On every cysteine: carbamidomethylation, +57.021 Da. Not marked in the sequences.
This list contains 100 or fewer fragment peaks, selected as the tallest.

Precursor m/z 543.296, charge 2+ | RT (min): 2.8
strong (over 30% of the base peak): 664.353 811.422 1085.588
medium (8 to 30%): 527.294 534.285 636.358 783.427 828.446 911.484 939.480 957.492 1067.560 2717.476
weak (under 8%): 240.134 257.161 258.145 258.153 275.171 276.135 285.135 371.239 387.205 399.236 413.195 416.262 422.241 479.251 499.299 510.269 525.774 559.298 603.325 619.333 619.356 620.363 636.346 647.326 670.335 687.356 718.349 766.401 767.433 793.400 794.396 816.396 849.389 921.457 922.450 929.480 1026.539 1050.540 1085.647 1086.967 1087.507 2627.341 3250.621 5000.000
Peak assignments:
* 275.171 = y2
* 422.241 = y3
* 559.298 = y4
* 687.356 = y5
* 816.396 = y6
* 929.480 = y7
* 399.236 = b3
* 527.294 = b4
* 664.353 = b5
* 811.422 = b6
* 939.480 = b7
* 257.161 = y2-18
* 258.145 = y2-17
* 670.335 = y5-17
* 911.484 = y7-18
* 510.269 = b4-17
* 647.326 = b5-17
* 794.396 = b6-17
* 922.450 = b7-17
* 371.239 = a3
* 499.299 = a4
* 636.358 = a5
* 783.427 = a6
* 534.285 = precursor-18(2+)
* 1085.588 = precursor
* 276.135 = int FQ
* 285.135 = int HF
* 413.195 = int QHF
Candidates:
- RLEQHFQK | near certain, 99%
Formula: C48H76N16O13
Calculated mass: 1084.5778 Da
Intensity explained: 77%
Backbone bonds with an ion: 7 of 7
Neutral mass: 1084.577 Da

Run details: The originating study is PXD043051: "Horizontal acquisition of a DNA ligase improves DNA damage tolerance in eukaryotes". Material from Adineta vaga was analysed. The proteins had been digested by trypsin. Which instrument? timsTOF Pro.